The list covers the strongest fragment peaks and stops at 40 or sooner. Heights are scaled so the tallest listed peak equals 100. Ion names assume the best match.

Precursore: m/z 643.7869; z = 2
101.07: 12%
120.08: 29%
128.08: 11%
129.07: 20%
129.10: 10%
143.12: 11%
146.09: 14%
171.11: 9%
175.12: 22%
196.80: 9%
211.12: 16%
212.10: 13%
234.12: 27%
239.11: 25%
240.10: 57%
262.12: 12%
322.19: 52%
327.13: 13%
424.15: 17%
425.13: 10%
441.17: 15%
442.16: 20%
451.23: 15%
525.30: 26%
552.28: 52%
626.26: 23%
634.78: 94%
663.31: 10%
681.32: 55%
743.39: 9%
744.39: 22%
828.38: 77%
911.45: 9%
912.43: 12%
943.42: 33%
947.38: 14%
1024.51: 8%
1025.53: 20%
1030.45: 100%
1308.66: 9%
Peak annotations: {"1030.45": "y8", "634.78": "precursor-H2O++", "828.38": "y6", "240.10": "b2-NH3", "681.32": "y5", "552.28": "y4", "322.19": "y2", "943.42": "y7", "120.08": "imm. F", "239.11": "b2-H2O", "175.12": "y1", "442.16": "b4-NH3", "441.17": "b4-H2O", "451.23": "y3", "947.38": "b8-H2O", "327.13": "b3-NH3", "101.07": "a1", "663.31": "y5-H2O"}
Sequence: QQSDFETEFR - almost certain
Modified residues: none | Intensity explained: 69% | Cleavages seen: 8 of 9 | Protein: Probable glucan endo-1,3-beta-glucosidase eglC (SMACR_00971, A0A8S8ZLF7) | Residues: 37-46 | Residues the ladder does not order: none

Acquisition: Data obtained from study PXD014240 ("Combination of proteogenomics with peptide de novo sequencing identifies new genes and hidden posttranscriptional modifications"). Material from Sordaria macrospora was analysed. The digest was prepared with trypsin.